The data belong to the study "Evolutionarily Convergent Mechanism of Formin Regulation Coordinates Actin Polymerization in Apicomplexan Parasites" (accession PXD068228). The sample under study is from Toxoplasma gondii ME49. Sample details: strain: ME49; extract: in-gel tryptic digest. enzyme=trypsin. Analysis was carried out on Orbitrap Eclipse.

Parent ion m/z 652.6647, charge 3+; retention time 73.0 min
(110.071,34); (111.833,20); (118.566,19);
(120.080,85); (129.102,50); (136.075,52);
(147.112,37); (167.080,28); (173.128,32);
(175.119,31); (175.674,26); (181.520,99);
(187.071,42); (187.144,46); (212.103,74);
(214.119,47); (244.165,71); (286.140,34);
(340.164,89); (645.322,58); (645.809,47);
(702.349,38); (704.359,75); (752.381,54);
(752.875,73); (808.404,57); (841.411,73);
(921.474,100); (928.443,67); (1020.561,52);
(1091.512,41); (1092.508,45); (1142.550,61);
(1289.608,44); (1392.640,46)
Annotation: 110.071: Imm-H; 120.080: Imm-F; 175.119: y1; 212.103: b2; 340.164: b3; 704.359: y6; 752.381: y13^2+; 841.411: y7; 1142.550: y10; 1289.608: y11
Sequences that fit:
1. PNQITIFTEAHNIAC[Carbamidomethyl]AR: 0.99
Formula: C84H134N26O26S
Mass error: +2.0 ppm
From protein: DEP domain-containing protein (TGME49_277790, S8G1F7)
Protein positions: 2-18
Order taken from the database: P1-N2, T5-I6, T8-A10, N12-A16